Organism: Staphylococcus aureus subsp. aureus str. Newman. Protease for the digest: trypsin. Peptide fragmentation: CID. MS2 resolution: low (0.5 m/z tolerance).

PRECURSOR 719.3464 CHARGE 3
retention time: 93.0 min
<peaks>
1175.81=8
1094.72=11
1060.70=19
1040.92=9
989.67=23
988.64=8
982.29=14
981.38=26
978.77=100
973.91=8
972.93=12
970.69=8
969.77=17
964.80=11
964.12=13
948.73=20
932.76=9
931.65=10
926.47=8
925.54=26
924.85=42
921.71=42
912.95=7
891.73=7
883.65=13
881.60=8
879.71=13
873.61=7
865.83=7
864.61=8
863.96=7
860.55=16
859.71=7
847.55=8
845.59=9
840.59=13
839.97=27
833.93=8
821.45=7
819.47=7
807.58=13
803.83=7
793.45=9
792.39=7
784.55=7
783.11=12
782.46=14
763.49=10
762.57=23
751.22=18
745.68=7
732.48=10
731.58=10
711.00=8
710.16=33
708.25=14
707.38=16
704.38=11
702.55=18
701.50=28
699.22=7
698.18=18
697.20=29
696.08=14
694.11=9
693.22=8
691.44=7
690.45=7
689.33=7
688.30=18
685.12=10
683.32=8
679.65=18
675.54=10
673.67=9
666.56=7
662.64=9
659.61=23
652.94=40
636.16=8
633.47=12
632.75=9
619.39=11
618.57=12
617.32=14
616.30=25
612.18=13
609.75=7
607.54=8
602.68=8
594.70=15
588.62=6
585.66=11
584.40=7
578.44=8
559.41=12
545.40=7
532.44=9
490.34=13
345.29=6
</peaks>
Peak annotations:
* 532.44 = y_4
* 633.47 = y_5 +T
* 925.54 = y_7 +YE
* 659.61 = y_10^2 +RVH
* 782.46 = y_12^2 +MD
* 839.97 = y_13^2 +D
* 921.71 = y_14^2 +Y
* 978.77 = y_15^2 +N
* 652.94 = y_15^3
* 616.30 = b_10^2 or y_5-17
* 762.57 = b_12^2 or y_6
* 926.47 = y_7 iso1
Ranking:
1. SLNYDMDRVHYETFIPR | 99%
Precursor mass error: +0.8 ppm | Explained intensity: 25% | Bonds covered: 8 of 16 | Protein: nitric oxide dioxygenase (NWMN_0175, A0A0H3K6G1) | Position in protein: 360-376 | Neutral mass: 2155.017 Da | Residues whose order the peaks leave open: S1-L2, M6-D7, R8-H10, Y11-E12, F14-R17